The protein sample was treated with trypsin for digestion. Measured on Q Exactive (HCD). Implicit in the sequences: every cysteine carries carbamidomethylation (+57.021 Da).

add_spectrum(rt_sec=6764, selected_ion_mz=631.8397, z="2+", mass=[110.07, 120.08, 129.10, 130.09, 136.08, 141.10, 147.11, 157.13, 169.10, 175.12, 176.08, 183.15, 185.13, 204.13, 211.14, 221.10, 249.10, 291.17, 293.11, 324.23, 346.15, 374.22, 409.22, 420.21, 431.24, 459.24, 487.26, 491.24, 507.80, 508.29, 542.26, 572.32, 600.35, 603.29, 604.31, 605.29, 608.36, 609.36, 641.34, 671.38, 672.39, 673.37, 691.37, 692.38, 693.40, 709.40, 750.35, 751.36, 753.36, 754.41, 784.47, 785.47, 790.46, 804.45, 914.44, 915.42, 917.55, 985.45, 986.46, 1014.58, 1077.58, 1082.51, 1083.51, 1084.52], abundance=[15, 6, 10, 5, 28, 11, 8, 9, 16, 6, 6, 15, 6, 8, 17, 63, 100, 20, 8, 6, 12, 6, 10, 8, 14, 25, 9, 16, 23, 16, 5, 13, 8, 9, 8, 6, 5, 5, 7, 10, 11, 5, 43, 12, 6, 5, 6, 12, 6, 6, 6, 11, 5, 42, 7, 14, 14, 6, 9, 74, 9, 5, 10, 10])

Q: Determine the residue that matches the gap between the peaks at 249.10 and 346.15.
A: The peaks are 97.05 apart, matching proline (P) with residue mass 97.05.

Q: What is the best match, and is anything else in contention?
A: [-17.0265]-QHPLLSLAESGK [99%]

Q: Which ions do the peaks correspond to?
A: 110.07 [Imm-H] | 129.10 [y1-H2O+] | 130.09 [y1-NH3+] | 147.11 [y1+] | 157.13 [internal LA-CO] | 183.15 [internal PL-CO] | 185.13 [internal LA] | 204.13 [y2+] | 211.14 [internal PL] | 221.10 [a2+] | 249.10 [b2+] | 291.17 [y3+] | 324.23 [internal PLL] | 346.15 [b3+] | 420.21 [y4+] | 431.24 [a4+] | 459.24 [b4+] | 491.24 [y5+] | 507.80 [y10++] | 572.32 [b5+] | 641.34 [b6-H2O+] | 691.37 [y7+] | 804.45 [y8+] | 917.55 [y9+] | 1014.58 [y10+]

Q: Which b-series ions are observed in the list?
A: b2, b3, b4 and b5.

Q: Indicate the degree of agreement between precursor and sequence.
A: The m/z calculates to 631.8406, so the error is -1.4 ppm.